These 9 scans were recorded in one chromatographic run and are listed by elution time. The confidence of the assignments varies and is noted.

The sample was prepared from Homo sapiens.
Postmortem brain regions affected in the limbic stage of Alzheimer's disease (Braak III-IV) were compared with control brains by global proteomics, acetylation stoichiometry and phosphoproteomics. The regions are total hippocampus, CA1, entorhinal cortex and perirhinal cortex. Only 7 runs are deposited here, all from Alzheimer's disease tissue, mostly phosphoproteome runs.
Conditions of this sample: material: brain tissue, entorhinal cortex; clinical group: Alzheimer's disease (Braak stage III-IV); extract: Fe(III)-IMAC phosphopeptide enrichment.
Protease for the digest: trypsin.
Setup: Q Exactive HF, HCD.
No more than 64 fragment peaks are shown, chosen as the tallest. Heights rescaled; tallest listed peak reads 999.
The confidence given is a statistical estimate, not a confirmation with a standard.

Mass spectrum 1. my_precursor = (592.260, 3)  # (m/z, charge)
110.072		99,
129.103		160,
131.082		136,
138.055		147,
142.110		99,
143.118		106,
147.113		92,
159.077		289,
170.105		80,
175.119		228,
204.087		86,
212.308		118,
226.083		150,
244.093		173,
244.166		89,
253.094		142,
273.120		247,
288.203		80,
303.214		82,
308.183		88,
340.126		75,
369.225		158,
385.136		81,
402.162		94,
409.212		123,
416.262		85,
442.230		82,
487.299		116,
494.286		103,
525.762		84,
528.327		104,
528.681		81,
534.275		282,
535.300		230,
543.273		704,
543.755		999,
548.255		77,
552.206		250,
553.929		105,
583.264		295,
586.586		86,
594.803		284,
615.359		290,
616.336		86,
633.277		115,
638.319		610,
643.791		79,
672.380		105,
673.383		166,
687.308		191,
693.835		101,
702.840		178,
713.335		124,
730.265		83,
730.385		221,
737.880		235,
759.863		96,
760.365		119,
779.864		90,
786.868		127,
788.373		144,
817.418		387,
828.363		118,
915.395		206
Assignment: TGNESGSNLSDSGS[Phospho]VKR
How sure: 0.90
Next best: TGNESGSNLSDS[Phospho]GSVKR (confidence 0.05)
The fragments leave the site open.
What each peak is under the best match:
- y13-H3PO4(2+), 638.319
- y8-H3PO4, 817.418
- y6-H3PO4, 615.359
- b2, 159.077
- y12-H3PO4(2+), 594.803
- b3, 273.120
- y1, 175.119
- y7-H3PO4, 730.385
- y8, 915.395
- y13(2+), 687.308
- y14-H3PO4(2+), 702.840
- internal NE, 244.093
- internal NE-H2O, 226.083
- y16-H3PO4(2+), 788.373
- a2, 131.082
- y6, 713.335
- y8-H3PO4(2+), 409.212
- y15-H3PO4(2+)+i, 760.365
- y7, 828.363
- y5-H3PO4, 528.327
- y15-H3PO4(2+), 759.863
- b4, 402.162
- y6-H3PO4(2+), 308.183
- p-NH3(3+), 586.586
- b8-NH3, 730.265
- y2, 303.214
- b4-NH3, 385.136
- y12(2+), 643.791

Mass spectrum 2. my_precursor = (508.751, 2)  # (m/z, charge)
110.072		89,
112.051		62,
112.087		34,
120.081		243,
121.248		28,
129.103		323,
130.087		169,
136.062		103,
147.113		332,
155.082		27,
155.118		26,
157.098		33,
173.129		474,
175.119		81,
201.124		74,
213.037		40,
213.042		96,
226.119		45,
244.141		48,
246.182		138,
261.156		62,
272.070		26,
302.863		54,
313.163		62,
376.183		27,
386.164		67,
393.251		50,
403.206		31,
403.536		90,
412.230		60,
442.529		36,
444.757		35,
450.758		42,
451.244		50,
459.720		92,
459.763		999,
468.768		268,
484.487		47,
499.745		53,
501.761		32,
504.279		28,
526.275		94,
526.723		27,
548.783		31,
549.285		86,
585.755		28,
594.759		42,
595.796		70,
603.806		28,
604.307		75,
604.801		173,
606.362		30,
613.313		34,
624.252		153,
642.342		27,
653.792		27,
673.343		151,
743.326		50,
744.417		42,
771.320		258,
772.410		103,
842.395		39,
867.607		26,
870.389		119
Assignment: RSS[Phospho]VNFVK
How sure: 0.95
Next best: RS[Phospho]SVNFVK (confidence 0.05)
The fragments leave the site open.
What each peak is under the best match:
- p-H3PO4(2+), 459.763
- y1, 147.113
- y1-H2O, 129.103
- b6, 771.320
- imm. F, 120.081
- y1-NH3, 130.087
- b5, 624.252
- b6-H3PO4, 673.343
- y2, 246.182
- b7, 870.389
- b7-H3PO4, 772.410
- b5-H3PO4, 526.275
- b6(2+), 386.164
- b3-H3PO4, 313.163
- b4-H3PO4, 412.230
- p-H2O(2+), 499.745
- a6, 743.326
- y3, 393.251
- b2, 244.141
- a7, 842.395
- imm. R-NH3, 112.087
- y5, 606.362

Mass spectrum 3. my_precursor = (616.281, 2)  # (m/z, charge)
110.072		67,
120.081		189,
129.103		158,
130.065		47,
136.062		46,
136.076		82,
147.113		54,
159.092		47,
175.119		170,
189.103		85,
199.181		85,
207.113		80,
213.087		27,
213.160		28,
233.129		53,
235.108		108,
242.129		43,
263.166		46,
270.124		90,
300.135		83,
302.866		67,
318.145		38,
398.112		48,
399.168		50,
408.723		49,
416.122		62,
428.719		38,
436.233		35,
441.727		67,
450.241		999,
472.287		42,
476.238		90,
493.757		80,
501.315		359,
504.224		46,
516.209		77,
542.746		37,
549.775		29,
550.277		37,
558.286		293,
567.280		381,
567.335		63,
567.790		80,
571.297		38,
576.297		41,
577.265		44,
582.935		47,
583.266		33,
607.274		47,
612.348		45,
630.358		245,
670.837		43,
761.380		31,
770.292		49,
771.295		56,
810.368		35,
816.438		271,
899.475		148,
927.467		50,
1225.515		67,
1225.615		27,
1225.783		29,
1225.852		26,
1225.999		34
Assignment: FST[Phospho]WEPTKR
How sure: 0.99
What each peak is:
- y7-H3PO4(2+), 450.241
- y4, 501.315
- y6, 816.438
- y5, 630.358
- imm. F, 120.081
- y1, 175.119
- y7-H3PO4, 899.475
- b2, 235.108
- a2, 207.113
- y8-H3PO4(2+), 493.757
- b3, 416.122
- y6(2+), 408.723
- b3-H2O, 398.112
- p-H2O(2+), 607.274
- imm. W, 159.092
- b4-H3PO4, 504.224
- y5-H2O, 612.348
- b3-H3PO4, 318.145
- y8(2+), 542.746

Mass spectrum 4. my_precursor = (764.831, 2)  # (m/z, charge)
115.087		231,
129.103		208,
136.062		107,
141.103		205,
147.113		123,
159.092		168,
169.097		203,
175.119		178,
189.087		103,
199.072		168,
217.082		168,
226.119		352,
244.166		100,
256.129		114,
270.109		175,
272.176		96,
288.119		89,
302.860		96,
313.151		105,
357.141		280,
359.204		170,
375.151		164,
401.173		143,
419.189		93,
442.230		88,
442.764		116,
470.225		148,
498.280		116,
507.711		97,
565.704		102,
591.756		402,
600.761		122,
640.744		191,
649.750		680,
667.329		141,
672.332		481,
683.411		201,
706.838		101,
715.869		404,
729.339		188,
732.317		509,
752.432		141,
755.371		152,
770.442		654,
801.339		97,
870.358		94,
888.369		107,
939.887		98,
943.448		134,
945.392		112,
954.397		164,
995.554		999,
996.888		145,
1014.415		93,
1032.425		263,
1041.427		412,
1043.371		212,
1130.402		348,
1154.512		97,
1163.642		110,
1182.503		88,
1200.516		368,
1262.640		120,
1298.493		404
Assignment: DTASLSTT[Phospho]PSESPR
How sure: 0.95
What each peak is:
- y6, 672.332
- b4-H2O, 357.141
- y1, 175.119
- b3-H2O, 270.109
- y3, 359.204
- b2-H2O, 199.072
- b2, 217.082
- b4, 375.151
- y7-H3PO4, 755.371
- b5-H2O, 470.225
- a2, 189.087
- y10, 1154.512
- b3, 288.119

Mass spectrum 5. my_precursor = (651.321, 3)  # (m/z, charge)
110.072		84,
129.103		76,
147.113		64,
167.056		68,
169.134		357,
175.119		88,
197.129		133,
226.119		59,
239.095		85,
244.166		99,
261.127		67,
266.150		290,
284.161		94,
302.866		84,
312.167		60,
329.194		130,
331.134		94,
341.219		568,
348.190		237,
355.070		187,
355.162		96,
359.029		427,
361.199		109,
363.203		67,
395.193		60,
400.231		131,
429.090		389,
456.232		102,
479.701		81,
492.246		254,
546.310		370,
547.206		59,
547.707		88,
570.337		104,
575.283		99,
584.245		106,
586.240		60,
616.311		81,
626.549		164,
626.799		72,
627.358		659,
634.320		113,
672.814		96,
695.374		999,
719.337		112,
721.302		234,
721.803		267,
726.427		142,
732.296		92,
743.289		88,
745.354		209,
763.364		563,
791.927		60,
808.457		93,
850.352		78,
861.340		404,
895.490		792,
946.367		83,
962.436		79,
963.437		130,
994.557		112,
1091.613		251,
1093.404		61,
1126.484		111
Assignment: S[Phospho]TTPPPAEPVSLPQEPPK
How sure: 0.60
Next best: STT[Phospho]PPPAEPVSLPQEPPK (confidence 0.30); ST[Phospho]TPPPAEPVSLPQEPPK (confidence 0.10)
The fragments leave the site open.
What each peak is under the best match:
- y6, 695.374
- y8, 895.490
- y3, 341.219
- b8-H3PO4, 763.364
- b8, 861.340
- y10(2+), 546.310
- internal PV-CO, 169.134
- internal PPA, 266.150
- internal PPPAE, 492.246
- y10, 1091.613
- y6(2+), 348.190
- internal PV, 197.129
- b7-H3PO4, 634.320
- y9, 994.557
- b11-H2O, 1126.484
- y2, 244.166
- internal PQE, 355.162
- internal PVS, 284.161
- y7, 808.457
- b7, 732.296
- y1-H2O, 129.103
- internal PPPA, 363.203
- y1, 147.113
- y15(2+), 791.927
- internal PPAE, 395.193
- internal PQ, 226.119

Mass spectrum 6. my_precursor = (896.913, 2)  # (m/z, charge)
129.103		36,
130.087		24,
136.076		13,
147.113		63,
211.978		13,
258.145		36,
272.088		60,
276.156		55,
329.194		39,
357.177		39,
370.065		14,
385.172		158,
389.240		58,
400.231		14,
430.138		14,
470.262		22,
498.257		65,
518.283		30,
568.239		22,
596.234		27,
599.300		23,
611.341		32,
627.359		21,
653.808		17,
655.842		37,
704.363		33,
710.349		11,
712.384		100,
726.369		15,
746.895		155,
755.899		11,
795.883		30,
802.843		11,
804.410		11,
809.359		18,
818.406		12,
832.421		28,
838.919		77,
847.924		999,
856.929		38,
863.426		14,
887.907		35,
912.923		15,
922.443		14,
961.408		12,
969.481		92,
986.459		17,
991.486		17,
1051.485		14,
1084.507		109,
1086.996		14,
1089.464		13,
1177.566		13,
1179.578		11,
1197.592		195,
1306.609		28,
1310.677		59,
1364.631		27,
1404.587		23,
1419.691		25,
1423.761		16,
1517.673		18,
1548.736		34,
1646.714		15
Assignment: SDS[Phospho]LILDHQWELEK
How sure: 0.99
What each peak is:
- p-H3PO4(2+), 847.924
- y9, 1197.592
- b4-H3PO4, 385.172
- y12-H3PO4(2+), 746.895
- y8, 1084.507
- y11(2+), 712.384
- y7, 969.481
- b5-H3PO4, 498.257
- y1, 147.113
- b3-H3PO4, 272.088
- y10, 1310.677
- y3, 389.240
- y2, 276.156
- y10(2+), 655.842
- y2-H2O, 258.145
- y1-H2O, 129.103
- p-H2O(2+), 887.907
- b13-H3PO4, 1548.736
- y5, 704.363
- b6-H3PO4, 611.341
- y4, 518.283
- y12(2+), 795.883
- y6, 832.421
- b11-H3PO4, 1306.609
- b5, 596.234
- b12-H3PO4, 1419.691
- y1-NH3, 130.087
- y9(2+), 599.300
- b11, 1404.587
- a5, 568.239
- b12, 1517.673
- b11-H3PO4(2+), 653.808
- b9-H3PO4, 991.486
- y11, 1423.761
- b7-H3PO4, 726.369
- b13, 1646.714
- b8-H3PO4, 863.426
- b3, 370.065
- b10-H3PO4, 1177.566
- b9, 1089.464
- b8, 961.408
- y9-H2O, 1179.578
- y13-H3PO4(2+), 804.410
- b12-H3PO4(2+), 710.349

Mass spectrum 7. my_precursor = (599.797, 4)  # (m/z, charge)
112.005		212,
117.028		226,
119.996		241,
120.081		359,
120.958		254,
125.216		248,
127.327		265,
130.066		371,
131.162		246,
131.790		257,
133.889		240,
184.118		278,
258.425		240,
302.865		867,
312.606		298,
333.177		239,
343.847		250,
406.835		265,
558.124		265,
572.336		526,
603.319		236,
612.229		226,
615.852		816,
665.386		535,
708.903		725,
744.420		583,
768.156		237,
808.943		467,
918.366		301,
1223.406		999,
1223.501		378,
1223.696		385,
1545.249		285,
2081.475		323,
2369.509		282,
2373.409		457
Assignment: TSS[Phospho]PAQGAEASVSALRPDLGFVR
How sure: 0.50
Next best: TS[Phospho]SPAQGAEASVSALRPDLGFVR (confidence 0.25); T[Phospho]SSPAQGAEASVSALRPDLGFVR (confidence 0.10)
The fragments leave the site open.
What each peak is under the best match:
- y11(2+), 615.852
- y13(2+), 708.903
- y14(2+), 744.420
- y12(2+), 665.386
- y10(2+), 572.336
- y15(2+), 808.943
- imm. F, 120.081

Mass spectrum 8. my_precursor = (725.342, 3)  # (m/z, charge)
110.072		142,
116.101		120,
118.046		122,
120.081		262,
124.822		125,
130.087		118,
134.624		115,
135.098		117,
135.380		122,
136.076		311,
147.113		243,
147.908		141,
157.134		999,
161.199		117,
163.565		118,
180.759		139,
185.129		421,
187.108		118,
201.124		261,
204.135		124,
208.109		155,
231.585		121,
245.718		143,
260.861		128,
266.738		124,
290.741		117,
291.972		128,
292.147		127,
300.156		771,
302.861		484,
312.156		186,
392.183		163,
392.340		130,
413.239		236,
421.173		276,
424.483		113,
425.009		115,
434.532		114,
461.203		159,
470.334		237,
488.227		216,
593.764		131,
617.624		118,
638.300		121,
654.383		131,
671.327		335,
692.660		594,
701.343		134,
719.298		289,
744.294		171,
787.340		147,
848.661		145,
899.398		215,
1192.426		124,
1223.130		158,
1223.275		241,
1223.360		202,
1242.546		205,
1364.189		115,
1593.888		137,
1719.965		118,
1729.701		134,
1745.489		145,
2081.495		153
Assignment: AIDIYEQVGTNAM[Oxidation]DS[Phospho]PLLK
How sure: 0.90
What each peak is:
- a2, 157.134
- b3, 300.156
- b2, 185.129
- imm. Y, 136.076
- internal YEQ, 421.173
- y1, 147.113
- y4, 470.334
- b4, 413.239
- y7, 899.398
- y11, 1242.546
- internal DIY, 392.183
- y6-H3PO4, 654.383
- y1-NH3, 130.087

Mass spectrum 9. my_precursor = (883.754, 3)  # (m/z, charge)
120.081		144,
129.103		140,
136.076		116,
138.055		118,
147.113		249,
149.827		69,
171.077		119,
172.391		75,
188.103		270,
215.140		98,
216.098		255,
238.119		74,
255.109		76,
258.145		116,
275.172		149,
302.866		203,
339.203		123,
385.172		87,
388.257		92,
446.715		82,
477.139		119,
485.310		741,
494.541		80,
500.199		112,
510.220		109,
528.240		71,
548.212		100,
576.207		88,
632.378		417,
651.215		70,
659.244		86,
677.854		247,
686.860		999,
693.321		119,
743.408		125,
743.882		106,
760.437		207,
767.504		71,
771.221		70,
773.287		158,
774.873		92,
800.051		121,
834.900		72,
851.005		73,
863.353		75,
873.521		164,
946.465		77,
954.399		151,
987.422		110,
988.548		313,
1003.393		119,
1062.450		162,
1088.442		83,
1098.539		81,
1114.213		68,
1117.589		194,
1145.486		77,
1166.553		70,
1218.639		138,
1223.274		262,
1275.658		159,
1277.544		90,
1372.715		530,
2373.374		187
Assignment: NTPS[Phospho]PDVTLGTNPGTEDIQFPIQK
How sure: 0.95
What each peak is:
- y12(2+), 686.860
- y4, 485.310
- y12, 1372.715
- y5, 632.378
- y8, 988.548
- a2, 188.103
- b2, 216.098
- y1, 147.113
- y12-H2O(2+), 677.854
- y6, 760.437
- y9, 1117.589
- y7, 873.521
- b10, 1062.450
- y11, 1275.658
- b7-H2O, 773.287
- y2, 275.172
- imm. F, 120.081
- y1-H2O, 129.103
- y10, 1218.639
- y6-NH3, 743.408
- internal PIQ, 339.203
- internal PS[Phospho]PD, 477.139
- b7-H3PO4, 693.321
- y2-NH3, 258.145
- internal PGTED, 500.199
- b9-H2O, 987.422
- y13(2+), 743.882
- internal TL, 215.140
- y3, 388.257
- b12, 1277.544
- internal PS[Phospho]PDV, 576.207
- internal PGTE, 385.172
- b11-H2O, 1145.486